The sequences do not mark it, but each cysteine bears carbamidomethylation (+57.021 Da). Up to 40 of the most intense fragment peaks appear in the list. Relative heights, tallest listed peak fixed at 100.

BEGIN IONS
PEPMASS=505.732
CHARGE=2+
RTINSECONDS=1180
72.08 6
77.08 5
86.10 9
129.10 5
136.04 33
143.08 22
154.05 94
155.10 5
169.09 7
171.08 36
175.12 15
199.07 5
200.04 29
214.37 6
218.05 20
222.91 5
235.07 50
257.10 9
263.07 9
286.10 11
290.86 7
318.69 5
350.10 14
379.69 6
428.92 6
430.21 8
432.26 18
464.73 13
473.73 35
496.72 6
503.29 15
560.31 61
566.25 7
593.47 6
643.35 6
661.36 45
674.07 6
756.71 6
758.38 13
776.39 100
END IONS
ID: SM[Oxidation]DTGAGSIR
Certainty: 0.99
Mods: oxidation on M2; Molecular formula: C38H67N13O17S; Backbone bonds with an ion: 6 of 9; From protein: ATPase inhibitor, mitochondrial (Atp5if1, O35143); Residues: 32-41; Protein's organism: Mus musculus; Observed mass: 1009.449 Da
What each peak is:
immonium L/I: 86.10
b2-CH4SO: 171.08
y1: 175.12
b2: 235.07
M[Oxidation]D internal: 263.07
b3-CH4SO: 286.10
b3: 350.10
y8-H2O^2: 379.69
y4: 432.26
prec-CH4SO^2: 473.73
prec-H2O^2: 496.72
y5: 503.29
y6: 560.31
y7-H2O: 643.35
y7: 661.36
y8-H2O: 758.38
y8: 776.39

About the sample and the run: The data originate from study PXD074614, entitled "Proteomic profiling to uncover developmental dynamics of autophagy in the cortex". Species of origin: Mus musculus. The study examines how the autophagy-associated proteome of cortical synapses changes during postnatal mouse brain development. Crude synaptosomes from wild-type mouse cortex at postnatal days 5, 10 and 20 (three to four pooled biological replicates each, technical triplicates) were profiled by label-free proteomics, alongside a separate transcriptomic analysis. Conditions of this sample: material: cortical synaptosomes; genotype: wild type; time: postnatal day 5. Proteins were digested with trypsin. Spectra were acquired on Q Exactive.